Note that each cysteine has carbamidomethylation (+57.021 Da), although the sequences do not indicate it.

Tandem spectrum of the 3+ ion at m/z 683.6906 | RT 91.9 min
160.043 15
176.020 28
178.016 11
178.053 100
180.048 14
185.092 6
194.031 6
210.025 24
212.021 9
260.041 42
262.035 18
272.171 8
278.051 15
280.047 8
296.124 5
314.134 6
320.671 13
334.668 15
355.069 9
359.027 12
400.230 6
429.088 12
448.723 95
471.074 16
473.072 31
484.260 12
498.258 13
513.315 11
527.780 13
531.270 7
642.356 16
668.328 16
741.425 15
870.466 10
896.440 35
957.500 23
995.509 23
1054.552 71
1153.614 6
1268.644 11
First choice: RLTCHLDVPSEVELQPR [99%]
Modified residues: only the fixed ones
Bond coverage: 12 of 16
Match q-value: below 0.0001
Organism: Leishmania tarentolae
Measured neutral mass: 2048.050 Da
Marked peaks: {"int(PS)": 185.092, "y2": 272.171, "int(PSE-H2O)": 296.124, "int(PSE)": 314.134, "b5^2": 334.668, "y3": 400.230, "b7^2": 448.723, "b8^2": 498.258, "y4": 513.315, "y9^2": 527.780, "b4": 531.270, "y5": 642.356, "b5": 668.328, "y6": 741.425, "y7": 870.466, "b7": 896.440, "y8": 957.500, "b8": 995.509, "y9": 1054.552, "y10": 1153.614, "y11": 1268.644}

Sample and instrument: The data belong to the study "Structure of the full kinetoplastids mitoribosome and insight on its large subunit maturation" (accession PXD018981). The study covers Leishmania tarentolae and Trypanosoma cruzi cruzi. Cleaved with trypsin. Acquisition details: instrument Q Exactive, fragmentation HCD.